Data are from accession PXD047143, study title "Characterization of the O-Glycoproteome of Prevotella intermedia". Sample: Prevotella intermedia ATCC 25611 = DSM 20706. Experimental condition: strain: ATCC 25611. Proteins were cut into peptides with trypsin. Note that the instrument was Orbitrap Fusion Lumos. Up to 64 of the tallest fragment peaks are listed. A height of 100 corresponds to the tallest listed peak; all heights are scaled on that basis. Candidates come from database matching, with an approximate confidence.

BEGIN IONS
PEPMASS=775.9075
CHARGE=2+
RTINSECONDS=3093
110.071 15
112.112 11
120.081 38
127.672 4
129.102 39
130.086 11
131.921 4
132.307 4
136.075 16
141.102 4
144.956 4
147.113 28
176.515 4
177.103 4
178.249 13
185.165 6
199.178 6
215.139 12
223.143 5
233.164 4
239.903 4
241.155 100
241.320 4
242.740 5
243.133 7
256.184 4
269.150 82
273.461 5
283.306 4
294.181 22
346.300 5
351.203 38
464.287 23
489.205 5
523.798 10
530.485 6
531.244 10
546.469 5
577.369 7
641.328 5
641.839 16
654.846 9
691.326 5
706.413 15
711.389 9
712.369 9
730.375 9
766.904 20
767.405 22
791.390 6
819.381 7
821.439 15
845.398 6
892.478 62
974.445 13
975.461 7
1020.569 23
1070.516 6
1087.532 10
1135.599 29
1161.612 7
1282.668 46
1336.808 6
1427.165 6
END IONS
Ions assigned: 120.081 = Imm-F; 129.102 = y1-H2O; 130.086 = y1-NH3; 147.113 = y1; 215.139 = int(EI-CO); 241.155 = a2; 243.133 = int(EI); 269.150 = b2; 294.181 = y2; 351.203 = y3; 464.287 = y4; 531.244 = b4; 577.369 = y5; 641.328 = b5-H2O; 641.839 = y11++; 706.413 = y6; 712.369 = b6-H2O; 730.375 = b6; 766.904 = prec-H2O++; 767.405 = prec-H2O++ iso1; 821.439 = y7; 845.398 = b7; 892.478 = y8; 974.445 = b8; 1020.569 = y9; 1087.532 = b9; 1135.599 = y10; 1282.668 = y11
First choice: [Delta:H(2)C(2)]-ELFDKADEILGFK
Reliability: moderate, 80%